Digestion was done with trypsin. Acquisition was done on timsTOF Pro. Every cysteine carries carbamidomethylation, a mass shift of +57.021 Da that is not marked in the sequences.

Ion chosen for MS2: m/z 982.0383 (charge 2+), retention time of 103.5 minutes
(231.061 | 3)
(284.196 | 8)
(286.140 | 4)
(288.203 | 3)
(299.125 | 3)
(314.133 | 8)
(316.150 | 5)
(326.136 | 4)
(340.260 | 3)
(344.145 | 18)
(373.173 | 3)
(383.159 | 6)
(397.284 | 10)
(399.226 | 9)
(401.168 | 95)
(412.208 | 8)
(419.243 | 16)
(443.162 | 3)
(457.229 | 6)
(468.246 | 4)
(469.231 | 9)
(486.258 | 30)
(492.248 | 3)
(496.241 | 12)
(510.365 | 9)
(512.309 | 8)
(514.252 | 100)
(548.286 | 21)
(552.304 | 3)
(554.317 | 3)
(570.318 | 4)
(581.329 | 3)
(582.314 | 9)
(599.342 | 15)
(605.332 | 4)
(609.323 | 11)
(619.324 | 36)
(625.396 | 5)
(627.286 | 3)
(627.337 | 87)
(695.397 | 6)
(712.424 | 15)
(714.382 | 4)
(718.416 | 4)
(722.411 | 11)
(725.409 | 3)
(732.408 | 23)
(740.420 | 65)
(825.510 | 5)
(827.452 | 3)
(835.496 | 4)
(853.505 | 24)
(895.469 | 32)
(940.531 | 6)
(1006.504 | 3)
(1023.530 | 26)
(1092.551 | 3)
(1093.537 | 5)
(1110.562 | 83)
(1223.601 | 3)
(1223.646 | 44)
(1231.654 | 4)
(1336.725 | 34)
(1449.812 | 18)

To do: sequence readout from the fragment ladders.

Taking the precursor at m/z 982.0383 with its charge of 2+, we get a neutral mass of 1962.062 Da.

y ladder, read from the C-terminal end, beginning with water plus a proton (19.018):
y2 288.203: +269.185 = a gap that fits L/I + R (order open)
y3 419.243: +131.040 = M
y4 548.286: +129.043 = E
y5 619.324: +71.038 = A
y6 732.408: +113.084 = L/I
y7 895.469: +163.061 = Y
y8 1023.530: +128.061 = Q
y9 1110.562: +87.032 = S
y10 1223.646: +113.084 = L/I
y11 1336.725: +113.079 = L/I
y12 1449.812: +113.087 = L/I
Subtract the last y ion from the whole peptide (MH+): 513.26 = a stretch that the mass alone does not identify

The b-ion series, read from the N-terminus, with a start of 1.007 (one proton):
b2 231.061: +230.054 = a gap consistent with D + D
b3 344.145: +113.084 = L/I
b4 401.168: +57.023 = G
b5 514.252: +113.084 = L/I
b6 627.337: +113.085 = L/I
b7 740.420: +113.083 = L/I
b8 853.505: +113.085 = L/I
b9 940.531: +87.026 = S
b11 1231.654: +291.123 = a gap that fits Q + Y (order open)

These steps get as far as [230.054 Da]LGLLLLSQYLAEM[269.185 Da], leaving the gaps open. Leu and Ile weigh the same, so both are written L.

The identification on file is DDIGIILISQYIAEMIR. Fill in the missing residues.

230.054 Da is DD, whose residues add up to 230.054.
269.185 Da is IR, whose residues add up to 269.185.
The peptide's calculated mass is 1962.050 Da.

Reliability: very strong
Peak annotations:
514.252 b5
401.168 b4
627.337 b6
1110.562 y9
740.420 b7
1223.646 y10
619.324 y5
1336.725 y11
895.469 y7
486.258 a5
1023.530 y8
853.505 b8
732.408 y6
548.286 y4
1449.812 y12
344.145 b3
419.243 y3
599.342 a6
712.424 a7
496.241 b5-H2O
609.323 b6-H2O
722.411 b7-H2O
397.284 internal IGII
399.226 internal DIGI
284.196 internal IGI
940.531 b9
383.159 b4-H2O
825.510 a8
316.150 a3
1093.537 y9-NH3
1231.654 b11
286.140 internal DIG
835.496 b8-H2O
326.136 b3-H2O
373.173 a4
288.203 y2
1006.504 y8-NH3
231.061 b2
725.409 y12^2
340.260 internal IIL
492.248 internal ISQY
1092.551 y9-H2O